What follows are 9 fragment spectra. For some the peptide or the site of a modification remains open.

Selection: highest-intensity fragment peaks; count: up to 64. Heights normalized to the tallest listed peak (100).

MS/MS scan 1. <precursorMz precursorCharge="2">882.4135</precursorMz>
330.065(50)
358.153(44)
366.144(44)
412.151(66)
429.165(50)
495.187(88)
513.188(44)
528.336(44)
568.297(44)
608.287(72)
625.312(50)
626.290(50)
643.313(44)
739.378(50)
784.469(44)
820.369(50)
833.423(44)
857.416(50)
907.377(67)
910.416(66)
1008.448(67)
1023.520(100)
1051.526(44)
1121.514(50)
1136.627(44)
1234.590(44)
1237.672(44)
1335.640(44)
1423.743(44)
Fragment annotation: {"907.38": "y7", "1008.45": "y8 +T", "1121.51": "y9 +L", "1234.59": "y10 +I", "1335.64": "y11 +T", "429.17": "b5", "643.31": "b7 +TI", "1023.52": "y9-H3PO4", "1136.63": "y10-H3PO4", "1237.67": "y11-H3PO4", "1423.74": "y13-H3PO4", "412.15": "b5-NH3", "513.19": "b6-NH3", "626.29": "b7-NH3", "833.42": "prec-H3PO4(2+)"}
Sequence: AGNGETILTSELYTS(+79.97)K
ID confidence: 40%
Other possibilities: AGNGETILTSELYT(+79.97)SK - 25%; AGNGETILTS(+79.97)ELYTSK - 20%; something unlisted - 15%
The doubt is over which residue is modified.
Protein match: UPF0339 protein YegP (yegP, Q8X7I0) | Neutral mass: 1762.812 Da

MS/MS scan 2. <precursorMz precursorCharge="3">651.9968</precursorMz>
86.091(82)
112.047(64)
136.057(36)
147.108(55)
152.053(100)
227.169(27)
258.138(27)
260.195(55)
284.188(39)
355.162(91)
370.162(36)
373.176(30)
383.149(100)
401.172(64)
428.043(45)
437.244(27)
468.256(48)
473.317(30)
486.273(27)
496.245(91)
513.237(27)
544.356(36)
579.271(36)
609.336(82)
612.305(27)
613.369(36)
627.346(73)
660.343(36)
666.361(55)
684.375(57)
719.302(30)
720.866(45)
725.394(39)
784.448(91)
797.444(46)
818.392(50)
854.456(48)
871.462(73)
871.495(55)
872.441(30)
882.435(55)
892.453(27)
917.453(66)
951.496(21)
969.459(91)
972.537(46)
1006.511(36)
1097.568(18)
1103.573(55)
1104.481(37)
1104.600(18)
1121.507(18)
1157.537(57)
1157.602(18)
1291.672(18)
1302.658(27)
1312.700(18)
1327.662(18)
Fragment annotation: {"260.20": "y2 +IK", "473.32": "y4 +NV", "544.36": "y5 +A", "882.44": "y8 +GNS(+79.97)", "969.46": "y9 +S", "1157.54": "y11 +ST", "579.27": "y11(2+)", "1327.66": "y13 +GI", "720.87": "y14(2+) +L", "401.17": "b4", "627.35": "b6 +LL", "684.38": "b7 +G", "797.44": "b8 +I", "613.37": "y6-H3PO4", "784.45": "y8-H3PO4", "871.46": "y9-H3PO4", "972.54": "y10-H3PO4", "496.25": "b5-H2O", "609.34": "b6-H2O", "666.36": "b7-H2O", "373.18": "a4"}
Sequence: EGDVLLGISTSGNS(+79.97)ANVIK
ID confidence: 99%
Backbone bonds with an ion: 10 of 18 | Protein match: Phosphoheptose isomerase (gmhA, P63225) | Neutral mass: 1952.969 Da

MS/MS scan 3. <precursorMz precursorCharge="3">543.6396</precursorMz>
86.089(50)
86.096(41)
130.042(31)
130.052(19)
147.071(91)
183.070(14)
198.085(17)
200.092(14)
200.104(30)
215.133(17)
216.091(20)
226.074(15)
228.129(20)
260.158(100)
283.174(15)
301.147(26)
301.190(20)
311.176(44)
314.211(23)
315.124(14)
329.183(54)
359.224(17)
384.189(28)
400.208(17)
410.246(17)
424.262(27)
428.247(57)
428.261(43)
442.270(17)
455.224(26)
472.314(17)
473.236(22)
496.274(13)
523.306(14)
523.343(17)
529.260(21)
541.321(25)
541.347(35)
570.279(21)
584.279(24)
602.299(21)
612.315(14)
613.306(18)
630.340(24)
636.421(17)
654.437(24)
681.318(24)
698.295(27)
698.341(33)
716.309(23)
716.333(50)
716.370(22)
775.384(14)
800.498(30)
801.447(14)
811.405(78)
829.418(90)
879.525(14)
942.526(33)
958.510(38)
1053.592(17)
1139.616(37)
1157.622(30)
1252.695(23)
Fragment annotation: {"260.16": "y2 +IQ", "359.22": "y3 +V", "472.31": "y4 +L", "800.50": "y7 +INT", "200.10": "b2 +AQ", "301.15": "b3 +T", "473.24": "b5 +TA", "716.33": "b7 +EN", "829.42": "b8 +I", "130.05": "y1-NH3", "1139.62": "y10-NH3", "384.19": "b4-H2O", "455.22": "b5-H2O", "584.28": "b6-H2O", "811.41": "b8-H2O", "314.21": "TLV internal", "329.18": "INT internal", "442.27": "IINT internal", "86.10": "imm. L/I"}
Sequence: AQTTAENIINTLVIQ
ID confidence: 99%
Backbone bonds with an ion: 8 of 14 | Protein match: Inner membrane lipoprotein DcrB (dcrB, P0AEE1) | Neutral mass: 1627.897 Da

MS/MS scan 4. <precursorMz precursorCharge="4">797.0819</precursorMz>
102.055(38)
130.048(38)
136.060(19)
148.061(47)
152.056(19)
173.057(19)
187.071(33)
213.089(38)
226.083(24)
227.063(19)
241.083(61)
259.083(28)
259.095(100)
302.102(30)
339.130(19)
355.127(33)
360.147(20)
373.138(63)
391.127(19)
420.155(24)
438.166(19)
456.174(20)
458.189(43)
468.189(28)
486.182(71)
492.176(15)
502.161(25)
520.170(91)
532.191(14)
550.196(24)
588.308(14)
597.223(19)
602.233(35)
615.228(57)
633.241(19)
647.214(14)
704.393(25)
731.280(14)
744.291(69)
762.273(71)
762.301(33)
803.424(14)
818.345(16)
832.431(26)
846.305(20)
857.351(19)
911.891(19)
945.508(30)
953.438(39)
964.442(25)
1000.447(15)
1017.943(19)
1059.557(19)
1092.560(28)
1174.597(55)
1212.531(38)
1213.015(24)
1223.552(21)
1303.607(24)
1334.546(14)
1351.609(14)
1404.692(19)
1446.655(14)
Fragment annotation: {"148.06": "y1 +E", "550.20": "y5", "762.27": "y7 +PD", "173.06": "b2 +DG", "302.10": "b3 +E", "373.14": "b4 +A", "520.17": "b5 +M(+15.99)", "1223.55": "b11", "1351.61": "b12 +Q", "911.89": "b16(2+)", "1212.53": "b21(2+)", "130.05": "y1-H2O", "259.10": "y2-H2O", "532.19": "y5-H2O", "647.21": "y6-H2O", "355.13": "b4-H2O", "456.17": "b5-CH4SO", "502.16": "b5-H2O", "1334.55": "b12-NH3", "1446.66": "b13-H2O", "953.44": "b17-H2O(2+)", "1017.94": "b18-H2O(2+)", "492.18": "a5", "615.23": "PDSGEE internal", "102.06": "imm. E"}
Sequence: DGEAM(+15.99)PIENHLQLNDETEENQPDSGEEE
ID confidence: 90%
Backbone bonds with an ion: 10 of 27 | Protein match: Chromosome partition protein MukE (mukE, Q8XDG1) | Neutral mass: 3184.298 Da

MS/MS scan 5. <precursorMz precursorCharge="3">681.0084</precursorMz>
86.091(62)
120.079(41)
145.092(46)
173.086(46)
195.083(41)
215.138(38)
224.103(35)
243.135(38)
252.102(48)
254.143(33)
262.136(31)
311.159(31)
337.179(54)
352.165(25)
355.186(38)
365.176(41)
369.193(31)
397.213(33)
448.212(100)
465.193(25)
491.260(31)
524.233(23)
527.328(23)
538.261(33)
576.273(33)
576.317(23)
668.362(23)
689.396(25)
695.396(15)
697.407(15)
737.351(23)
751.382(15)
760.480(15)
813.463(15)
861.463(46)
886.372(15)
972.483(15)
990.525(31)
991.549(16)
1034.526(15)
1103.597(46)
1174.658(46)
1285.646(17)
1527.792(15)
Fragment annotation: {"262.14": "y2 +DK", "448.21": "y4 +GE", "689.40": "y6 +LK", "861.46": "y8 +TA", "990.53": "y9 +E", "1103.60": "y10 +L", "1174.66": "y11 +A", "972.48": "y9-H2O", "397.21": "b4-H3PO4", "668.36": "b7-H3PO4"}
Sequence: T(+79.97)AIESALTALETALKGEDK
ID confidence: 70%
Other possibilities: TAIES(+79.97)ALTALETALKGEDK - 15%
The doubt is over which residue is modified.
Protein match: Chaperone protein DnaK (dnaK, P0A6Z0) | Neutral mass: 2040.003 Da

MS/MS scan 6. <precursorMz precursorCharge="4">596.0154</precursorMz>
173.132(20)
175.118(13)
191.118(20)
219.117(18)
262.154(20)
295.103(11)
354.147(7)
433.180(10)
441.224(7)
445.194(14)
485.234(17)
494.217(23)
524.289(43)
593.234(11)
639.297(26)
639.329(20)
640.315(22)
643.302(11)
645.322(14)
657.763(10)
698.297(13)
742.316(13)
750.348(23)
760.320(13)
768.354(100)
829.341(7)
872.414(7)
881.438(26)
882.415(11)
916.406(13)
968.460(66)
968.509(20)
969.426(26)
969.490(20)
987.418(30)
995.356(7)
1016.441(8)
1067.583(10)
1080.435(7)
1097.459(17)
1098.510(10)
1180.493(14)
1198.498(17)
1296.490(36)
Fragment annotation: {"175.12": "y1 +R", "262.15": "y2 +S", "524.29": "y4 +YV", "768.35": "y6 +ED", "881.44": "y7 +L", "441.22": "y7(2+)", "968.46": "y8 +S", "219.12": "b2 +FA", "760.32": "b7", "657.76": "b12(2+)", "750.35": "y6-H2O", "640.32": "y11-NH3(2+)", "742.32": "b7-H2O", "829.34": "b8-H2O", "987.42": "b10-H3PO4", "494.22": "b10-H3PO4(2+)", "1296.49": "b12-H2O", "191.12": "a2", "445.19": "SLED internal"}
Sequence: FASTHTDSS(+79.97)AQTVSLEDYVSR
ID confidence: 35%
Other possibilities: FASTHTDS(+79.97)SAQTVSLEDYVSR - 30%; FAS(+79.97)THTDSSAQTVSLEDYVSR - 15%; FASTHT(+79.97)DSSAQTVSLEDYVSR - 10%; something unlisted - 10%
The doubt is over which residue is modified.
Protein match: Chaperone protein HtpG (htpG, P0A6Z5) | Neutral mass: 2380.032 Da

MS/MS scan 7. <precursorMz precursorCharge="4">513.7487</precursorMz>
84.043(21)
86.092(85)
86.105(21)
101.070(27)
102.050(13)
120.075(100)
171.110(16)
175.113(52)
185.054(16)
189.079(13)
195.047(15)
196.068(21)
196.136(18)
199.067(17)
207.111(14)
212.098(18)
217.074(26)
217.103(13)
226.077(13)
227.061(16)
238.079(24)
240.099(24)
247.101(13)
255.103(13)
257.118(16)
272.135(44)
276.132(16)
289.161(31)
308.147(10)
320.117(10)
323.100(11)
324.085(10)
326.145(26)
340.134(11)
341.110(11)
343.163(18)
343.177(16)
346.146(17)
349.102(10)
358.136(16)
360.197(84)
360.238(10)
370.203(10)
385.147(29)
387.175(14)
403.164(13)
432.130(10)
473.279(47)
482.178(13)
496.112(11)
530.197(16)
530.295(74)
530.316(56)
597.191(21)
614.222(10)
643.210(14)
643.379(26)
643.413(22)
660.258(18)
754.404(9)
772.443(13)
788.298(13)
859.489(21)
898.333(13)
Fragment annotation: {"289.16": "y2 +NR", "360.20": "y3 +A", "473.28": "y4 +I", "530.30": "y5 +G", "643.38": "y6 +L", "772.44": "y7 +E", "358.14": "b3 +DNQ", "272.14": "y2-NH3", "343.18": "y3-NH3", "754.40": "y7-H2O", "341.11": "b3-NH3", "788.30": "b7-NH3", "84.04": "imm. E-H2O", "101.07": "imm. Q"}
Sequence: DNQDGFQQLFSELGIANR
ID confidence: 90%
Backbone bonds with an ion: 7 of 17 | Protein match: 1-phosphofructokinase (fruK, P0AEX1) | Neutral mass: 2050.966 Da

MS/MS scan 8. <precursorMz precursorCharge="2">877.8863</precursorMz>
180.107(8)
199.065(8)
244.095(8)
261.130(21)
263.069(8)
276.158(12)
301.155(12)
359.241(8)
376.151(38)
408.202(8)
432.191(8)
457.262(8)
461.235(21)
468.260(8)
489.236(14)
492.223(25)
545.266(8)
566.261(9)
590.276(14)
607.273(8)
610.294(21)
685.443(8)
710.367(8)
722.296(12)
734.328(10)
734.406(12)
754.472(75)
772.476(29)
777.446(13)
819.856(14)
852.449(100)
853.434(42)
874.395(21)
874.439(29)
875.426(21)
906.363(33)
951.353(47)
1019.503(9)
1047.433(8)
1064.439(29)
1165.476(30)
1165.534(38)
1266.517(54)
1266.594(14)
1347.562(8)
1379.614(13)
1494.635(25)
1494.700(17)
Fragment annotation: {"276.16": "y2 +EK", "492.22": "y4 +TD", "722.30": "y6 +DD", "951.35": "y8 +ND", "1064.44": "y9 +L", "1165.48": "y10 +T", "1266.52": "y11 +T", "1379.61": "y12 +L", "1494.64": "y13 +D", "261.13": "b2 +LM(+15.99)", "376.15": "b3 +D", "489.24": "b4 +L", "590.28": "b5 +T", "1347.56": "b12-NH3"}
Sequence: LM(+15.99)DLTTLNDDDTDEK
ID confidence: 99%
Backbone bonds with an ion: 9 of 14 | Protein match: Deoxyribose-phosphate aldolase (deoC, Q8XB36) | Neutral mass: 1753.758 Da

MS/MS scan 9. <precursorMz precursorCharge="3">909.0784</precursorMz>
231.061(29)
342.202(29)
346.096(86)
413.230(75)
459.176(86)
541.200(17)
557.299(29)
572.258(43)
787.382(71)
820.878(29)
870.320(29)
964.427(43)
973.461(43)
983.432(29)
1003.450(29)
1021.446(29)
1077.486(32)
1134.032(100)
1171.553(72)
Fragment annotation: {"413.23": "y3 +HTR", "787.38": "y7", "973.46": "y8 +W", "1171.55": "y10 +PT", "1077.49": "y19(2+)", "1134.03": "y20(2+) +L", "231.06": "b2 +DD", "459.18": "b4 +DI", "572.26": "b5 +L", "342.20": "DIL internal"}
Sequence: DDDILILTADHGC(+57.02)DPTWTGTDHTR
ID confidence: 90%
Backbone bonds with an ion: 7 of 23 | Protein match: Phosphopentomutase (deoB, P0A6K8) | Neutral mass: 2724.213 Da

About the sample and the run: Biological source: Escherichia coli. The enzyme used for digestion was trypsin. Run on TripleTOF 5600.